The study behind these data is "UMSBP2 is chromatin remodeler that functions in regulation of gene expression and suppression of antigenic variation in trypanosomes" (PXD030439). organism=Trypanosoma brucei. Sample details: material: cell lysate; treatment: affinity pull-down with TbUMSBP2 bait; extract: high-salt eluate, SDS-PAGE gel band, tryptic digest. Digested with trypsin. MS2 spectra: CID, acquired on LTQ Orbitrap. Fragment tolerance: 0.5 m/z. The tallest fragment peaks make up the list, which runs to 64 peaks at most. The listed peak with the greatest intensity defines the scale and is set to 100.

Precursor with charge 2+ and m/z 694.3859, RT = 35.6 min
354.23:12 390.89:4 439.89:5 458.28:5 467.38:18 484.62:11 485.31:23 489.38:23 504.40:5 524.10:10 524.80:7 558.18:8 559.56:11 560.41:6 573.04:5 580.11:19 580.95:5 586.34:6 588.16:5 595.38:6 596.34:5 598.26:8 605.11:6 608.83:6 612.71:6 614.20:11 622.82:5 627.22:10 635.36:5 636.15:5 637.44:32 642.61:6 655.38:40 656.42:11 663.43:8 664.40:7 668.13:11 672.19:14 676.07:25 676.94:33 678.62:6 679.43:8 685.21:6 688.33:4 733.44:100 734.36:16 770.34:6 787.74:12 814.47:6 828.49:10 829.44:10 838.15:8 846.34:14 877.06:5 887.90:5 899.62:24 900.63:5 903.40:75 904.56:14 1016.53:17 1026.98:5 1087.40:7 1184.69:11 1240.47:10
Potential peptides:
  SGGVALGLPFPSTGK | secure
Elemental formula: C63H102N16O19
Precursor error: +4.7 ppm
Protein match: Phytanoyl-CoA dioxygenase (Tb10.70.7450, Q38CG4)
Species: Trypanosoma brucei
Observed mass: 1386.757 Da
Order not shown by the fragments: S1-A5, P9-F10, P11-T13, G14-K15
Fragment ions:
354.23 12 b5-H2O
390.89 4 ?
439.89 5 ?
458.28 5 ?
467.38 18 b6-H2O
484.62 11 ?
485.31 23 b6
489.38 23 y5
504.40 5 ?
524.10 10 ?
524.80 7 ?
558.18 8 ?
559.56 11 ?
560.41 6 ?
573.04 5 ?
580.11 19 ?
580.95 5 ?
586.34 6 ?
588.16 5 ?
595.38 6 ?
596.34 5 ?
598.26 8 ?
605.11 6 ?
608.83 6 ?
612.71 6 ?
614.20 11 ?
622.82 5 ?
627.22 10 ?
635.36 5 ?
636.15 5 ?
637.44 32 b8-H2O
642.61 6 ?
655.38 40 b8
656.42 11 b8 13C
663.43 8 ?
664.40 7 ?
668.13 11 ?
672.19 14 ?
676.07 25 ?
676.94 33 ?
678.62 6 ?
679.43 8 ?
685.21 6 ?
688.33 4 ?
733.44 100 y7
734.36 16 ?
770.34 6 ?
787.74 12 ?
814.47 6 ?
828.49 10 y8-H2O
829.44 10 y8-NH3
838.15 8 ?
846.34 14 y8
877.06 5 ?
887.90 5 ?
899.62 24 b10
900.63 5 b10 13C
903.40 75 y9
904.56 14 y9 13C
1016.53 17 y10
1026.98 5 ?
1087.40 7 ?
1184.69 11 b13
1240.47 10 ?